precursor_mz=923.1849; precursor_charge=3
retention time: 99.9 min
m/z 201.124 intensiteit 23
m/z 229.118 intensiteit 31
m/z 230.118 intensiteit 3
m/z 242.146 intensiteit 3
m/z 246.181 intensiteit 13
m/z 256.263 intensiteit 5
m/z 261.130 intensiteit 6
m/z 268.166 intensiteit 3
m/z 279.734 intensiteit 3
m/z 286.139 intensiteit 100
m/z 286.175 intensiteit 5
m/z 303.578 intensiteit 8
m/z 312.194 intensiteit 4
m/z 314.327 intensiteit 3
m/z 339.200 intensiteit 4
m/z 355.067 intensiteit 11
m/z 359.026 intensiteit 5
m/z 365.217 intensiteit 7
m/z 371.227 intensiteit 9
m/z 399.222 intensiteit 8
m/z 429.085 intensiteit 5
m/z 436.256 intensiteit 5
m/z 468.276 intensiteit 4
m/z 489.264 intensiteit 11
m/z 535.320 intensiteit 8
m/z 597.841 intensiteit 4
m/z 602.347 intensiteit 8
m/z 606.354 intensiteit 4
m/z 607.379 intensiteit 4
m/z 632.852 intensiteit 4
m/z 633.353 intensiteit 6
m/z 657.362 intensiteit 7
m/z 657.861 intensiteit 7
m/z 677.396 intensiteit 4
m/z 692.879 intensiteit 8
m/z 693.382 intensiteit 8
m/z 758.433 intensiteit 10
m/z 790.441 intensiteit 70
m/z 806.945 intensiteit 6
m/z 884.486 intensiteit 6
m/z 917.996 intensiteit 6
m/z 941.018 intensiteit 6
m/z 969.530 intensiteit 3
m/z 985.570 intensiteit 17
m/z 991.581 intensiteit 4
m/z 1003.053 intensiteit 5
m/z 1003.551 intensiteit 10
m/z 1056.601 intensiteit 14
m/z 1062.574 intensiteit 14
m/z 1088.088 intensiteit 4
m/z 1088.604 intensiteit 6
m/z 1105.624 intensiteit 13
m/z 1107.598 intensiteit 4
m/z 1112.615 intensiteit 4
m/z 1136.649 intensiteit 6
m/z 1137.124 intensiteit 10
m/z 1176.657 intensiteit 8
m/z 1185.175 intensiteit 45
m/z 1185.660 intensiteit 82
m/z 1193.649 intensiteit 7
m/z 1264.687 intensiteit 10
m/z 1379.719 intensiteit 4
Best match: DLGLPPGIAVAASLIDAHAGGLGVIGADVK
Confidence in the match: 99%
Modifications: none
Monoisotopic mass: 2766.5280 Da
Error: +1.8 ppm
Matched intensity: 51%
Bond coverage: 15 of 29
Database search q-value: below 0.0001
From protein: FGGY carbohydrate kinase domain-containing protein (FGGY, A0AAA9TQQ4)
Organism: Bos taurus
Order not fixed by the main ion series: D1-L2, P6-I8, A9-V10, A11-I15, G20-L22, G23-V24, G26-D28, V29-K30
Peak labels:
| m/z | ion |
|---|---|
| 201.124 | a2 |
| 229.118 | b2 |
| 246.181 | y2 |
| 268.166 | int. GLP |
| 286.139 | b3 |
| 339.200 | int. PGIA |
| 365.217 | int. GLPP |
| 371.227 | a4 |
| 399.222 | b4 |
| 436.256 | int. PPGIA |
| 489.264 | y5 |
| 535.320 | int. PPGIAV |
| 602.347 | y6 |
| 632.852 | y14^2+ |
| 633.353 | y14^2+ iso1 |
| 758.433 | y8 |
| 917.996 | y20^2+ |
| 985.570 | y11 |
| 1003.053 | y22^2+ |
| 1003.551 | y22^2+ iso1 |
| 1056.601 | y12 |
| 1136.649 | y25^2+ |
| 1185.175 | y26^2+ |
| 1193.649 | y13 |
| 1264.687 | y14 |
| 1379.719 | y15 |

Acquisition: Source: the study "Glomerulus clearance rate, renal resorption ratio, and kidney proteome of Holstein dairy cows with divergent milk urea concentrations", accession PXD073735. The sample was obtained from Bos taurus. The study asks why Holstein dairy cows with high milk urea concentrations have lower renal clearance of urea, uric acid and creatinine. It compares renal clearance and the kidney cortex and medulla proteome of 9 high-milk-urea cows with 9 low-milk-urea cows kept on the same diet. Experimental condition: strain: German Holstein; material: kidney cortex and medulla; medium: total mixed ration, 15% crude protein. Digestion was done with trypsin. The instrument was Q Exactive HF.